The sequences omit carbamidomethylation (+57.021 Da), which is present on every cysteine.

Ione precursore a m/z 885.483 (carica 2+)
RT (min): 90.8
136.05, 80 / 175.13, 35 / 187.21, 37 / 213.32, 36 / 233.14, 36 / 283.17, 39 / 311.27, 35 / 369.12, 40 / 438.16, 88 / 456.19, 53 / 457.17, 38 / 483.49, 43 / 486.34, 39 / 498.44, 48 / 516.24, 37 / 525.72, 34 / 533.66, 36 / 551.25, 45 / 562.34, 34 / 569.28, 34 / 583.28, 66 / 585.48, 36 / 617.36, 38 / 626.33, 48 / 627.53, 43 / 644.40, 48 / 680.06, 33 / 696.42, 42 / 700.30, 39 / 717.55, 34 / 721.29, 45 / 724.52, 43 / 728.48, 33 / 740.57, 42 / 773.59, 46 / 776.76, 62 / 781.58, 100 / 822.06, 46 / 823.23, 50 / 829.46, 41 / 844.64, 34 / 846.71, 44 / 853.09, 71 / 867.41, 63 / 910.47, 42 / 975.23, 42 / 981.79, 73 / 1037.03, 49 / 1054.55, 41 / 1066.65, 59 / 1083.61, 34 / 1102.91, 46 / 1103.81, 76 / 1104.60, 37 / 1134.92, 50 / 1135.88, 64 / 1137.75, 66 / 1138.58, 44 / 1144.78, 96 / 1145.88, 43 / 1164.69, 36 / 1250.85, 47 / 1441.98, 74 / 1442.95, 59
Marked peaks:
136.05	immonium Y
175.13	y1
311.27	b3-18
498.44	y4
626.33	b6
781.58	y6
910.47	y7
981.79	y8
1144.78	y9
1145.88	y9 13C
1441.98	y12
1442.95	y12 13C
Shortlist: {"LSQPSIYAEPWPLLR": "high, 99%"}
Calculated monoisotopic mass: 1768.9512 Da
Matched intensity: 24%
Bonds covered: 7 of 14
From protein: Uncharacterized protein (TGME49_257020, A0A125YKD4)
Position in protein: 16-30
Organism: Toxoplasma gondii
Order taken from the database: L1-Q3, P4-I6, P10-W11, P12-L14

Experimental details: Material from Toxoplasma gondii was analysed. Protease for the digest: trypsin. The experiment used Orbitrap Eclipse as its mass spectrometer. Fragment m/z values are accurate only to about 0.5.